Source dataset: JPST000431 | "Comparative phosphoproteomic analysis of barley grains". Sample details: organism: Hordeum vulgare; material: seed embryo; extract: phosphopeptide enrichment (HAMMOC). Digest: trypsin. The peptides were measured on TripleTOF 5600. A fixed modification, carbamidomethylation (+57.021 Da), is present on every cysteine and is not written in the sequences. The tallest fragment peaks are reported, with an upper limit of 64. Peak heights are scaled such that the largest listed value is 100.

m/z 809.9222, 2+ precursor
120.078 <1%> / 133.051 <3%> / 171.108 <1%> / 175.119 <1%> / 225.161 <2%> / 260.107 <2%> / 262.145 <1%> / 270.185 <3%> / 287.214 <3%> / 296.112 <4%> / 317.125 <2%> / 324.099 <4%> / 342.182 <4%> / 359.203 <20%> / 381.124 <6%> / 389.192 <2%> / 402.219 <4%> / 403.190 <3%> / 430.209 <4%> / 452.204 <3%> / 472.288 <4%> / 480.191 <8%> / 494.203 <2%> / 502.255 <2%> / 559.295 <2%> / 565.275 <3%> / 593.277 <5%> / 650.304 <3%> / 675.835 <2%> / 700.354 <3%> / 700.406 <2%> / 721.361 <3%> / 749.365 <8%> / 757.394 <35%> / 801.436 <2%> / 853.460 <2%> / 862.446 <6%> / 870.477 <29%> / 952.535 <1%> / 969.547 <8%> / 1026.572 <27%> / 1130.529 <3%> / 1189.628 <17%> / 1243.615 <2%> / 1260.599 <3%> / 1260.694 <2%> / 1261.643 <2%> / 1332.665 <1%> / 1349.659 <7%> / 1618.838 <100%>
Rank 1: IGVCYGVIGNNLPSR - 50% or IGVCYGVLGNNLPSR - 50%
These differ only by I and L, which have the same mass.
What each peak is (first sequence): 175.119 (y1), 359.203 (y3), 472.288 (y4), 757.394 (y7), 870.477 (y8), 969.547 (y9), 1026.572 (y10), 1189.628 (y11), 1349.659 (y12), 270.185 (b3), 430.209 (b4), 593.277 (b5), 650.304 (b6), 749.365 (b7), 862.446 (b8), 342.182 (y3-NH3), 853.460 (y8-NH3), 1130.529 (b11-NH3), 1243.615 (b12-NH3), 402.219 (a4), 1618.838 (prec), 260.107 (int(VC)), 317.125 (int(GVC)), 324.099 (int(CY)), 381.124 (int(CYG)), 480.191 (int(GVCY))